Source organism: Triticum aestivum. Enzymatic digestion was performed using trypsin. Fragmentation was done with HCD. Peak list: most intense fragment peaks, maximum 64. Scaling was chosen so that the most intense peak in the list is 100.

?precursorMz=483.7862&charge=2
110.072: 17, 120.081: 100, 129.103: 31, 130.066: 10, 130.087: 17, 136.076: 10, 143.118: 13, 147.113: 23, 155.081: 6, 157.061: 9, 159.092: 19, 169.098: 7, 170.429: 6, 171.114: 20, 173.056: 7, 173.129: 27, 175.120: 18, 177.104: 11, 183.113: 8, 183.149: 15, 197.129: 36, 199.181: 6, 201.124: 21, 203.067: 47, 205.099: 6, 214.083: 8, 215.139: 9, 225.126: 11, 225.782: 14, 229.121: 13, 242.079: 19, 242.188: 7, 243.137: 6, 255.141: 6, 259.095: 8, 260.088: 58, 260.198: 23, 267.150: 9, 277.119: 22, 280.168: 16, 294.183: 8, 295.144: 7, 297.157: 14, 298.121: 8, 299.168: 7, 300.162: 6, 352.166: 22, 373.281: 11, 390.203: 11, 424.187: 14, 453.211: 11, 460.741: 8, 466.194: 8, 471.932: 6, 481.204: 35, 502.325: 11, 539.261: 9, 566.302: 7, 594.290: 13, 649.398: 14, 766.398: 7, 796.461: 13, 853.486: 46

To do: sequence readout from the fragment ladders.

The precursor at m/z 483.7862, charge 2+, has a neutral mass of 965.558 Da.

y series, read from the C-terminus, beginning at water plus a proton (19.018):
y1 147.113: +128.095 = K
y2 260.198: +113.085 = L/I
y3 373.281: +113.083 = L/I
y4 502.325: +129.044 = E
y5 649.398: +147.073 = F
y6 796.461: +147.063 = F
y7 853.486: +57.025 = G
Between the last y ion and the whole peptide (MH+): 113.08 = L/I

The b-ion series, read from the N-terminus, with a start of 1.007 (one proton):
b2 171.114: +170.107 = a mass that would fit A + V, or G + L/I
b ion 594.290: +423.176 = unidentified residues
From the last b ion to the whole peptide (MH+ - H2O): 354.26 = unidentified residues

The peptide comes out as IGFFEILK, calculated mass 965.559 Da. The masses do not tell L from I, so that choice is not read from the ladders.

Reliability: 0.99
Peak identities:
ion	m/z
imm. F	120.081
y1-H2O	129.103
y1-NH3	130.087
a2	143.118
y1	147.113
b2	171.114
y2-H2O	242.188
y2	260.198
int. GFF	352.166
y3	373.281
int. FEI	390.203
int. FFE	424.187
y4	502.325
a5	566.302
b5	594.290
y5	649.398
y6	796.461
y7	853.486